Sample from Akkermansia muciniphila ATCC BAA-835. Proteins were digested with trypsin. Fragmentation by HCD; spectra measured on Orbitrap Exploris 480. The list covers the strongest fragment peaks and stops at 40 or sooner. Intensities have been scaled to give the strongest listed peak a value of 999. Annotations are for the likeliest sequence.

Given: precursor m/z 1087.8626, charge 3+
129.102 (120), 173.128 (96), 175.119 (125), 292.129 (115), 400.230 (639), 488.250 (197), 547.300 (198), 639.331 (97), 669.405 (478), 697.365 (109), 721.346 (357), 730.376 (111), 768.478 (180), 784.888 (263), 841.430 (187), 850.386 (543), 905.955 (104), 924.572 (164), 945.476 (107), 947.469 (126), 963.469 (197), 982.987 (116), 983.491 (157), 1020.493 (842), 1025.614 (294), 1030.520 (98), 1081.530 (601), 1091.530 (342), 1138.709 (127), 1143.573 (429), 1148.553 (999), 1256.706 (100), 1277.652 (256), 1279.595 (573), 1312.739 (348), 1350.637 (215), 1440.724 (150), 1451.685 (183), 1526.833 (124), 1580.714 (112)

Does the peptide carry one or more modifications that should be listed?
Modified: yes (propionamide on C25).

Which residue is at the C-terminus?
Arginine (R).

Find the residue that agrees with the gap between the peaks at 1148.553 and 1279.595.
Delta = 131.042; match: methionine (M) (residue mass 131.040).

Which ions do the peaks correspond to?
- 175.119: y(1) +R
- 400.230: y(4) +PGA
- 547.300: y(5) +F
- 721.346: y(6) +C(+71.04)
- 850.386: y(7) +E
- 963.469: y(8) +I
- 1020.493: y(9) +G
- 1091.530: y(10) +A
- 1148.553: y(11) +G
- 1279.595: y(12) +M
- 1350.637: y(13) +A
- 1451.685: y(14) +T
- 1580.714: y(15) +E
- 697.365: b(6)
- 1081.530: b(10)
- 1277.652: b(12) +PV
- 639.331: b(12)++
- 1440.724: b(13) +Y
- 784.888: b(14)++ +Q
- 841.430: b(15)++ +L
- 905.955: b(16)++ +E
- 945.476: y(8)-H2O
- 947.469: b(17)-H2O++
- 982.987: b(18)-H2O++
- 983.491: b(18)-NH3++
- 292.129: internal YQ
- 488.250: internal PVYQ
- 730.376: internal PVYQLE

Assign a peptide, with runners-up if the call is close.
{"TLNPRDPESAPVYQLETAMGAGIEC(+71.04)FPGAR": 0.90}

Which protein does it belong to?
UTP--glucose-1-phosphate uridylyltransferase (Amuc_1741, B2UMK3), residues 320 to 349.

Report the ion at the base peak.
Identity of m/z 1148.553: y(11) - the last 11 residues (GAGIECFPGAR), charge 1+.